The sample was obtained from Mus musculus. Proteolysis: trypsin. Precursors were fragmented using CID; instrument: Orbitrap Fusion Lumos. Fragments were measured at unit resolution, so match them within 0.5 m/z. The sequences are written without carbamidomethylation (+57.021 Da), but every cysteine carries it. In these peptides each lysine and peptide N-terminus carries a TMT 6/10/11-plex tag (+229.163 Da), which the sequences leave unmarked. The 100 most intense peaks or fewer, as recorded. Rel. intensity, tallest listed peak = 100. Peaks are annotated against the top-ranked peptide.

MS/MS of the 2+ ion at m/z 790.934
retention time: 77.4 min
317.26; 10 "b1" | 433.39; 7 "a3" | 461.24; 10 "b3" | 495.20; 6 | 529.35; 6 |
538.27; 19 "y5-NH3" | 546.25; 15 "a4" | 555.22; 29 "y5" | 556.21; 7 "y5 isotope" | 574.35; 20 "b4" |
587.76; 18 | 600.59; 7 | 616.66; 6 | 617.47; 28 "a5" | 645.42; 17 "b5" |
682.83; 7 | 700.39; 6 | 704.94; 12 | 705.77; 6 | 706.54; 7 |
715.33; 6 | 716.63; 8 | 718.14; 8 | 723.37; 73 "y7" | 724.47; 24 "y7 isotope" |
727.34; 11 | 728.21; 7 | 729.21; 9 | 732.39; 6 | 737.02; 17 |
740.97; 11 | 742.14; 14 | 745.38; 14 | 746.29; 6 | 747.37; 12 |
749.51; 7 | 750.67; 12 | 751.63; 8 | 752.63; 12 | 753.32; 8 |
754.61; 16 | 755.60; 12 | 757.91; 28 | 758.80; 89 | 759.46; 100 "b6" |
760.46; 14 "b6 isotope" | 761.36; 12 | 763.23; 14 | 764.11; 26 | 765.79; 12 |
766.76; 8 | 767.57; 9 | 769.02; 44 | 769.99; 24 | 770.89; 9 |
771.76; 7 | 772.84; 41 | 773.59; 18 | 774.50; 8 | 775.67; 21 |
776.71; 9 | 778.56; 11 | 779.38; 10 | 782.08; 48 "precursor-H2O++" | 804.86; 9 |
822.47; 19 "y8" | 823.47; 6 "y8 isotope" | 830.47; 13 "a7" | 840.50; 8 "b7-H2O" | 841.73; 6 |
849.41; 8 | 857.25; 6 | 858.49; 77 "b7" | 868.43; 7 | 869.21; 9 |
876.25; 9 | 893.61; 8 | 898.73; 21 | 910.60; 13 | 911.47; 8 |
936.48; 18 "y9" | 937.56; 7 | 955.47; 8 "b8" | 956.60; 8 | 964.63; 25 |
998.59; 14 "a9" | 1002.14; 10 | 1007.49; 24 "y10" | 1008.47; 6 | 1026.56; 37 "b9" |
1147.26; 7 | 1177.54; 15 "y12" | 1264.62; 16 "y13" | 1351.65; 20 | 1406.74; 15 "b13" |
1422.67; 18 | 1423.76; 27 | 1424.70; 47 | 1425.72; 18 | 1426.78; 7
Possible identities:
- SSGLANVPAPGPER | near certain, 99%
Molecular formula: C65[13C]4H114N19[15N]O22
Backbone bonds with an ion: 10 of 13
From protein: Phakinin (Bfsp2, Q6NVD9)
Organism: Mus musculus
Neutral mass: 1579.853 Da